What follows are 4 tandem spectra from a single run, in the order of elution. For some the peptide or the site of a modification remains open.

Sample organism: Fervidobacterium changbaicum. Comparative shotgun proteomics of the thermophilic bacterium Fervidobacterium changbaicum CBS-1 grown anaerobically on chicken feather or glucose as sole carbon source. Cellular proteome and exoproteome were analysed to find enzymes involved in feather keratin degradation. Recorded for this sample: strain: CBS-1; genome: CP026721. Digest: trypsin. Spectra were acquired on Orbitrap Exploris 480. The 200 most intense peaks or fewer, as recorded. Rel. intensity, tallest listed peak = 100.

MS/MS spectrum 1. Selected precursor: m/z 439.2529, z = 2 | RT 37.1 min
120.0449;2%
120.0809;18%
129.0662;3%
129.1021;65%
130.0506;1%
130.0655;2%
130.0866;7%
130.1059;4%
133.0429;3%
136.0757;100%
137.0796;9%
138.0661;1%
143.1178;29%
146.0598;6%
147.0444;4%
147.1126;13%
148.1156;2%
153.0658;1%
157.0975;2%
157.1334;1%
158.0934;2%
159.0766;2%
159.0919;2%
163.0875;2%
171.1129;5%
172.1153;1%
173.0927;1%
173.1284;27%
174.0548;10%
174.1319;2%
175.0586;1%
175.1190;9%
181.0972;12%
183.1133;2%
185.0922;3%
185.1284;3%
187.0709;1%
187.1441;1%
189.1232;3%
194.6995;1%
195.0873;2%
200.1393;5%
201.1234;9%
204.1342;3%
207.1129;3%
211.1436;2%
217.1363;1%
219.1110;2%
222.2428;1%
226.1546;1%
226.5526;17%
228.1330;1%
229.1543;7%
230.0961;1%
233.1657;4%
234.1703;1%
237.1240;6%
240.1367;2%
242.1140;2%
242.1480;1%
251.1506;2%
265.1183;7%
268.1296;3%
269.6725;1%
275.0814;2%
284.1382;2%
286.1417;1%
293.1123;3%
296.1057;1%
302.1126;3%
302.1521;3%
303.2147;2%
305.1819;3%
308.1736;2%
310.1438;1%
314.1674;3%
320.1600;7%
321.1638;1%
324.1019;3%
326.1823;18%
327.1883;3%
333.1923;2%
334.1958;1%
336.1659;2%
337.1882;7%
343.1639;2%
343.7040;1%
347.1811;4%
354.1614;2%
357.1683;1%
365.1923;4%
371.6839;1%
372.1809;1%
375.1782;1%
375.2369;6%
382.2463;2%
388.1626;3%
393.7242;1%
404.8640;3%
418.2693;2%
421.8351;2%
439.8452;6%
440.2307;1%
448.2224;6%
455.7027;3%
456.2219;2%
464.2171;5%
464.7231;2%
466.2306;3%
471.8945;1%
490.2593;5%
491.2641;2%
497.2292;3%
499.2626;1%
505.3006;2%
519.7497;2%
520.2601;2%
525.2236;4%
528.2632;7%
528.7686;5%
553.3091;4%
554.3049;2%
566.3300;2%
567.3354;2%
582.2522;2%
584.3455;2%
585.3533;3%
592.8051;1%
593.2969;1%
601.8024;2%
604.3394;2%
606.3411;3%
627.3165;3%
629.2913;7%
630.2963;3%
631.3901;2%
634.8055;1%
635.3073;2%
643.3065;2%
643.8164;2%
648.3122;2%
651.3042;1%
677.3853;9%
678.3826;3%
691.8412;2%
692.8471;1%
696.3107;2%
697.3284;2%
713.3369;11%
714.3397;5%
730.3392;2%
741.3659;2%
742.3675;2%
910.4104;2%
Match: SLATSLTGK, probability 90%
Molecular formula: C37H68N10O14
Calculated monoisotopic mass: 876.4916 Da
Precursor mass error: -0.5 ppm
Share of listed intensity explained: 21%
Organism: Fervidobacterium changbaicum
Neutral mass: 876.491 Da
Ions assigned:
y1	147.1126
y2	204.1342
y3	305.1819
y4	418.2693
y5	505.3006
y6	606.3411
y7	677.3853
b2	201.1234
y1-18	129.1021
y1-17	130.0866
b2-18	183.1133
a2	173.1284
y1+i	148.1156
a2+i	174.1319
y7+i	678.3826

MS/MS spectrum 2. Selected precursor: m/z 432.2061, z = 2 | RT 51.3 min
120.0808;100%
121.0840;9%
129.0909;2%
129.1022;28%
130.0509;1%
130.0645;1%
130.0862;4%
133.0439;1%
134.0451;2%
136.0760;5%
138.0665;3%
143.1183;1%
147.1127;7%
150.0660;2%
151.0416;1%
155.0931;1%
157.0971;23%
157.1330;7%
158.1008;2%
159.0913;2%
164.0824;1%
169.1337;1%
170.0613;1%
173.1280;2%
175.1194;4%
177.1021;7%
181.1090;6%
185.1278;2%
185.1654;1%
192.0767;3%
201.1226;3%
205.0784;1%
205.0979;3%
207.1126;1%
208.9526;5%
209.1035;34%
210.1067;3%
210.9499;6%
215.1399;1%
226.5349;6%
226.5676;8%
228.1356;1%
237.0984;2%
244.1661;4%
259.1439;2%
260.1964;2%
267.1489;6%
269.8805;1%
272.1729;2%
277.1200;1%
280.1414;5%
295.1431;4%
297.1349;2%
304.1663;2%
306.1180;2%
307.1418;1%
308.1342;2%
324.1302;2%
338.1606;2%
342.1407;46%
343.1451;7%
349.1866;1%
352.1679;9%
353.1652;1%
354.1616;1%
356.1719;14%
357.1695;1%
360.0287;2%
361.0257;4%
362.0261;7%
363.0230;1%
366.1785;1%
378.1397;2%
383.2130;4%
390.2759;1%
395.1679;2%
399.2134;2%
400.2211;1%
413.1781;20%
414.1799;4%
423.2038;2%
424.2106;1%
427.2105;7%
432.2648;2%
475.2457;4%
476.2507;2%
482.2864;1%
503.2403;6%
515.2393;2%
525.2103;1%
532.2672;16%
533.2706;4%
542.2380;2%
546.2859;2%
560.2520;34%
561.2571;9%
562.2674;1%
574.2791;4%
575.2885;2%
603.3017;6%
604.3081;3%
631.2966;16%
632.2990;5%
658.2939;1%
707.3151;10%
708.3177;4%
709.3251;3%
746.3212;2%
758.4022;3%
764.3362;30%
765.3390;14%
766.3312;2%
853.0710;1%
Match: VGFFAHAD, probability 99%
Molecular formula: C41H54N10O11
Calculated monoisotopic mass: 862.3974 Da
Precursor mass error: +0.3 ppm
Share of listed intensity explained: 68%
Organism: Fervidobacterium changbaicum
Neutral mass: 862.398 Da
Ions assigned:
y1	134.0451
y3	342.1407
y4	413.1781
y5	560.2520
y6	707.3151
y6^2	354.1616
y7	764.3362
b2	157.0971
b3	304.1663
y3-18	324.1302
y4-18	395.1679
y5-18	542.2380
y7-18	746.3212
a2	129.1022
p-18^2	423.2038
internal-GF-28	177.1021
internal-AH-28	181.1090
internal-GF	205.0979
internal-AH	209.1035
internal-FF-28	267.1489
internal-AHA	280.1414
internal-FF	295.1431
internal-GFF	352.1679
internal-FAH	356.1719
internal-FFA	366.1785
internal-FAHA	427.2105
internal-FFAH	503.2403
imm(F)	120.0808
imm(F)+i	121.0840
b2+i	158.1008
internal-AH+i	210.1067
y3+i	343.1451
y4+i	414.1799
y5+i	561.2571
y6+i	708.3177
y6+2i	709.3251
y7+i	765.3390

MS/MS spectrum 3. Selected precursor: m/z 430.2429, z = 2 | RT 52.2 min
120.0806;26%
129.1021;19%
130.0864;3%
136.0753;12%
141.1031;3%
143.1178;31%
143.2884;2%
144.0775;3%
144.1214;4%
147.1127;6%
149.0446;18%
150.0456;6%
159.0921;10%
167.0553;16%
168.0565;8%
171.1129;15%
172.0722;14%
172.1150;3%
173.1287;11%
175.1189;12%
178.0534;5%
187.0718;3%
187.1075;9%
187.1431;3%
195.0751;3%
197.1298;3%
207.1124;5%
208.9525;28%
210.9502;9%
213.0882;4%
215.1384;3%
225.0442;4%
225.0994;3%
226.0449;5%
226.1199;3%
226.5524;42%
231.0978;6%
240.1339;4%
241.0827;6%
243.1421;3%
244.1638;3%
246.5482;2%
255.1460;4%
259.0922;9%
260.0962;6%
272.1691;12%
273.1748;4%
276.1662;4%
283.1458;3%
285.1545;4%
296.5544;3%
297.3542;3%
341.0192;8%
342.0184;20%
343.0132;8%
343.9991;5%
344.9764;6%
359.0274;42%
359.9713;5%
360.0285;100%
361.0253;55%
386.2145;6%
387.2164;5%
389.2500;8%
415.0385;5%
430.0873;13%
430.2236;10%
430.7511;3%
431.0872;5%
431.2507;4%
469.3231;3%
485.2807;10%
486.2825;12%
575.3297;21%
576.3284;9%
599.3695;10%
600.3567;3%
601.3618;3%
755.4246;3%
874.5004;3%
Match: NGIWITR, probability 45%
Neutral mass: 858.471 Da
Ions assigned:
y1	175.1189
y2	276.1662
y3	389.2500
y4	575.3297
b2	172.0722
b3	285.1545
a2	144.0775
imm(W)	159.0921
y4+i	576.3284

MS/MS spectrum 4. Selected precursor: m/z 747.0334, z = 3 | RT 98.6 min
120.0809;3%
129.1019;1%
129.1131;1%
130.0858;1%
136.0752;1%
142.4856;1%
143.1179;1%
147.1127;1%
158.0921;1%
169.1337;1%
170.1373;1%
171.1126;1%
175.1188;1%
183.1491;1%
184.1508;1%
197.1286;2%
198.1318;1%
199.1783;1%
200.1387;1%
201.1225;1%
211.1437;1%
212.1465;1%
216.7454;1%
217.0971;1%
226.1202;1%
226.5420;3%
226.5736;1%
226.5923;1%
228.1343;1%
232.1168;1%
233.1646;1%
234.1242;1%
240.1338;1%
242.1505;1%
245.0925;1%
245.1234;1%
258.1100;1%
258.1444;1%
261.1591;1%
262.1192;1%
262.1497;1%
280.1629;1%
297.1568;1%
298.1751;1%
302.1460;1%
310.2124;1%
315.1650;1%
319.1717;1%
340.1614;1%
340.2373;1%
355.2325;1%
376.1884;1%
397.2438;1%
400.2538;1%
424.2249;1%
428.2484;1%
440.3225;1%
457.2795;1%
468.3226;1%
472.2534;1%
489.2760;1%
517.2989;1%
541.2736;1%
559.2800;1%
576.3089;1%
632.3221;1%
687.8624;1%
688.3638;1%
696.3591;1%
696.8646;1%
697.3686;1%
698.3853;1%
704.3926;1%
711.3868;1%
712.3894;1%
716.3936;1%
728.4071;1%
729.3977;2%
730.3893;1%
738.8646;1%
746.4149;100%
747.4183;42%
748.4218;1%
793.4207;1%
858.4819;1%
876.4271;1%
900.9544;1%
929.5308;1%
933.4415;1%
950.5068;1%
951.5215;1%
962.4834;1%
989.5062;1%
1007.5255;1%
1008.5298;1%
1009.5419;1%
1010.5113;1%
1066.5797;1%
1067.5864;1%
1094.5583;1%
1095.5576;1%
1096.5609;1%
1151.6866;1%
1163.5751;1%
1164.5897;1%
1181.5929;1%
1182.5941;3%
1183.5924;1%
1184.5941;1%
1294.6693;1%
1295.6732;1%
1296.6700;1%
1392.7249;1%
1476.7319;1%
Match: FNINNM[+15.9949]EFFHAILDGALEK, probability 90%
Molecular formula: C102H151N25O30S
Calculated monoisotopic mass: 2238.0779 Da
Precursor mass error: +0.2 ppm
Share of listed intensity explained: 4%
Organism: Fervidobacterium changbaicum
Neutral mass: 2238.078 Da
Ions assigned:
y1	147.1127
y5	517.2989
y6	632.3221
y8	858.4819
y9	929.5308
y10	1066.5797
y17^2	989.5062
b2	262.1192
y1-18	129.1019
y1-17	130.0858
y2-18	258.1444
b2-17	245.0925
a2	234.1242
imm(F)	120.0809
y10+i	1067.5864